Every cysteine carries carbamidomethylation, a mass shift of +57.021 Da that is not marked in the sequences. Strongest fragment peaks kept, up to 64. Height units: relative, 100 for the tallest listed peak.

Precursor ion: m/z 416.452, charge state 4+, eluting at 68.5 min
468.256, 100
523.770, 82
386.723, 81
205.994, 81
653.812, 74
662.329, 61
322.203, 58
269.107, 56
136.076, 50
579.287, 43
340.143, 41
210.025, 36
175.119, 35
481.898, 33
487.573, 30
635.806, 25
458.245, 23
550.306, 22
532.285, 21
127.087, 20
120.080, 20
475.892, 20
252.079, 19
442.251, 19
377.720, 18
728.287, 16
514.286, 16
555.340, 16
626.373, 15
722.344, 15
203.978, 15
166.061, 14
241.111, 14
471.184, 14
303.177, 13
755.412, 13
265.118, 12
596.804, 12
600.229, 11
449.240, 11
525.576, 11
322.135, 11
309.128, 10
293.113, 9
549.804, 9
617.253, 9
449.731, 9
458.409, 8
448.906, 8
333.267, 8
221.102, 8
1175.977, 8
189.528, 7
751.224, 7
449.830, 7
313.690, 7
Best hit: AMHMEQYEALRQR, confident
Elemental formula: C69H111N23O21S2; Explained intensity: 64%; Cleavages seen: 9 of 12; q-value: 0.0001; Order not shown by the fragments: A1-M2, A9-R11
Annotation: 175.119: y1+; 303.177: y2+; 322.203: y5++; 386.723: y6++; 468.256: y7++; 532.285: y8++; 596.804: y9++; 662.329: y10++; 487.573: y11+++; 340.143: b3+; 471.184: b4+; 600.229: b5+; 728.287: b6+; 442.251: y3-NH3+; 555.340: y4-NH3+; 626.373: y5-NH3+; 313.690: y5-NH3++; 755.412: y6-NH3+; 377.720: y6-H2O++; 523.770: y8-NH3++; 653.812: y10-NH3++; 722.344: y11-NH3++; 322.135: b3-H2O+; 241.111: int MH-CO; 265.118: int YE-CO; 269.107: int MH; 293.113: int YE; 136.076: imm. Y

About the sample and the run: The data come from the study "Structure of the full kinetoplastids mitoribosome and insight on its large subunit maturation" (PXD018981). The study covers Leishmania tarentolae and Trypanosoma cruzi cruzi. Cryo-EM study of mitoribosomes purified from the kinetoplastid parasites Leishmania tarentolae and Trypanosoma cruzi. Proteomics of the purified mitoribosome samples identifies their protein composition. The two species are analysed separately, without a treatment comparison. Peptides were produced with trypsin as the protease. Tandem mass spectra were obtained on Q Exactive.